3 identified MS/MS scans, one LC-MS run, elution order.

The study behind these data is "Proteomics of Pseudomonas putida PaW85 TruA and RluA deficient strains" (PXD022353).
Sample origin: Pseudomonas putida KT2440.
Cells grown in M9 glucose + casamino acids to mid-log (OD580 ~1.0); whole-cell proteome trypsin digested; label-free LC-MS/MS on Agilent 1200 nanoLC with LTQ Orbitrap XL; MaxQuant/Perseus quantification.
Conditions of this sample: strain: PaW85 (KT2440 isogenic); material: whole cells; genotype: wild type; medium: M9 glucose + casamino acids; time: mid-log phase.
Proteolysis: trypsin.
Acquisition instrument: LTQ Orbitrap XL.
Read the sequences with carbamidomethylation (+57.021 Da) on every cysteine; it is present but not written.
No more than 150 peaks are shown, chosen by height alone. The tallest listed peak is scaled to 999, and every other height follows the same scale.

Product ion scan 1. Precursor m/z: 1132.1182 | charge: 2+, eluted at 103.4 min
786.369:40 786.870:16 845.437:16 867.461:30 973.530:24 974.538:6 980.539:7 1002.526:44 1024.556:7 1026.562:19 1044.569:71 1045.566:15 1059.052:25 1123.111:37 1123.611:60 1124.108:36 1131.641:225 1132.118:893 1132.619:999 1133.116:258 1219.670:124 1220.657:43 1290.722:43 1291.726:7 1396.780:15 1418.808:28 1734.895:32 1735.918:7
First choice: SKTVINSDKAPAAIGTYSQAIK
Confidence: strong
Chemical formula: C99H167N27O33 | Theoretical neutral mass: 2262.2220 Da | Precursor error: -0.1 ppm | Bonds covered: 9 of 21 | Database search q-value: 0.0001 | Neutral mass: 2262.222 Da | Residues the ladder does not order: S1-K2, T3-I5, N6-D8, P11-A13, G15-A20
Matched peaks: y8 (867.461) | y9 (980.539) | y12 (1219.670) | y13 (1290.722) | y14 (1418.808) | y17 (1734.895) | y20 2+ (1024.556) | b8 (845.437) | b9 (973.530) | b10 (1044.569) | b14 (1396.780) | b20 2+ (1002.526) | b21 2+ (1059.052) | b10-H2O (1026.562) | precursor-H2O 2+ (1123.111) | precursor-NH3 2+ (1123.611) | precursor 2+ (1132.118) | b9 13C (974.538) | b10 13C (1045.566) | precursor-NH3 2+ 13C (1124.108) | precursor 2+ 13C (1132.619) | precursor 2+ 13C2 (1133.116) | y13 13C (1291.726)

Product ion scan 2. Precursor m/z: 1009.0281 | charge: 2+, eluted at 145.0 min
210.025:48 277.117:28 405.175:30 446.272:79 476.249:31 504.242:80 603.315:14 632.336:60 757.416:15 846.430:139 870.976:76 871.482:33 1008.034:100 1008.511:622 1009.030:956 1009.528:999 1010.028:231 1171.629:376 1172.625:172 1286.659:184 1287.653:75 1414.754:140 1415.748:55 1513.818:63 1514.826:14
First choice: FEAGVVKDPITIDADATVR
Confidence: strong
Chemical formula: C89H145N23O30 | Theoretical neutral mass: 2016.0528 Da | Precursor error: -5.5 ppm | Bonds covered: 8 of 18 | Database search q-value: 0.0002 | Neutral mass: 2016.042 Da | Residues the ladder does not order: F1-E2, A3-G4, P9-D13, A14-D15, A16-R19
Matched peaks: y4 (446.272) | y6 (632.336) | y11 (1171.629) | y12 (1286.659) | y13 (1414.754) | y14 (1513.818) | y14 2+ (757.416) | y17 2+ (870.976) | b2 (277.117) | b4 (405.175) | b5 (504.242) | b6 (603.315) | b8 (846.430) | a5 (476.249) | precursor 2+ (1009.030) | y17 2+ 13C (871.482) | precursor 2+ 13C (1009.528) | precursor 2+ 13C2 (1010.028) | y11 13C (1172.625) | y12 13C (1287.653) | y13 13C (1415.748) | y14 13C (1514.826)

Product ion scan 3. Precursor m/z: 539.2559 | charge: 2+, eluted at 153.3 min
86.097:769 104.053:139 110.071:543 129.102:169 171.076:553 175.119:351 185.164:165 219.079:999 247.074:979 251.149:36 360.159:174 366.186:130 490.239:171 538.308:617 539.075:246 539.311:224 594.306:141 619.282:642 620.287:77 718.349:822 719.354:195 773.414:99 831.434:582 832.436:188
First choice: DMLVEWER
Confidence: very strong
Chemical formula: C47H72N12O15S | Theoretical neutral mass: 1076.4961 Da | Precursor error: +1.1 ppm | Bonds covered: 5 of 7 | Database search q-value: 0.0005 | Neutral mass: 1076.497 Da | Residues the ladder does not order: D1-M2, W6-E7
Matched peaks: y1 (175.119) | y3 (490.239) | y4 (619.282) | y5 (718.349) | y6 (831.434) | b2 (247.074) | b3 (360.159) | a2 (219.079) | Imm-L/I (86.097) | Imm-M (104.053) | y4 13C (620.287) | y5 13C (719.354) | y6 13C (832.436)